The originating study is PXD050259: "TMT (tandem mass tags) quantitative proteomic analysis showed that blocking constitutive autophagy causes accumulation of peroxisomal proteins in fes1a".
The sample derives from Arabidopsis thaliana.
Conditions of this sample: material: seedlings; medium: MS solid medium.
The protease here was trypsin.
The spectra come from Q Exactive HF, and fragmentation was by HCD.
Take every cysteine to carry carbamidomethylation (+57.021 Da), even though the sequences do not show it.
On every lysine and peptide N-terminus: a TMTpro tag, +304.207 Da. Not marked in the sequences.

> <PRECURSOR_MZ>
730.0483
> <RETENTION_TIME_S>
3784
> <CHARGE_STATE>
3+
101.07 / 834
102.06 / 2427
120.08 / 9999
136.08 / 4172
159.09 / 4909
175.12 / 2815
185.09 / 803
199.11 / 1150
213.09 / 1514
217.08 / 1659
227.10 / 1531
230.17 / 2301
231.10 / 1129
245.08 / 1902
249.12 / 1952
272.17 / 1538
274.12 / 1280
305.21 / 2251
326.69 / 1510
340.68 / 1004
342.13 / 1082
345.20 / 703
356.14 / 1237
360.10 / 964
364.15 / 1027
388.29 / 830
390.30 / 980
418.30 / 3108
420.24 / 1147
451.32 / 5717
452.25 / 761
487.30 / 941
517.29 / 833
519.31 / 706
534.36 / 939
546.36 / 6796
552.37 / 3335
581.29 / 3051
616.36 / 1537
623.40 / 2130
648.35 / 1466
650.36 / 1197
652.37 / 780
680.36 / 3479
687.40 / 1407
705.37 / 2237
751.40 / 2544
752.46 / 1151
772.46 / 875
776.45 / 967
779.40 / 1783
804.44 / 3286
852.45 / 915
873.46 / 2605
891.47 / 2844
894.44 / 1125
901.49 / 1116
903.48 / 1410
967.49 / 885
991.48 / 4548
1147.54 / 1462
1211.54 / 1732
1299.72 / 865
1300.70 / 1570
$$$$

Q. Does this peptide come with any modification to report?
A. Modifications to report: none.

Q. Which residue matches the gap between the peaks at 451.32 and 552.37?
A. Spacing 101.05 -> threonine (T), residue mass 101.05.

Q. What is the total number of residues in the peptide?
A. 14 amino acid residues.

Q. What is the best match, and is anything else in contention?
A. DVEGVSWETEEATK [0.99]

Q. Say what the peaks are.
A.
102.06: imm E
159.09: imm W
305.21: cleaved tag
420.24: b1
451.32: y1
519.31: b2
552.37: y2
623.40: y3
648.35: b3
705.37: b4
776.45: a5
804.44: b5
873.46: b6-H2O
891.47: b6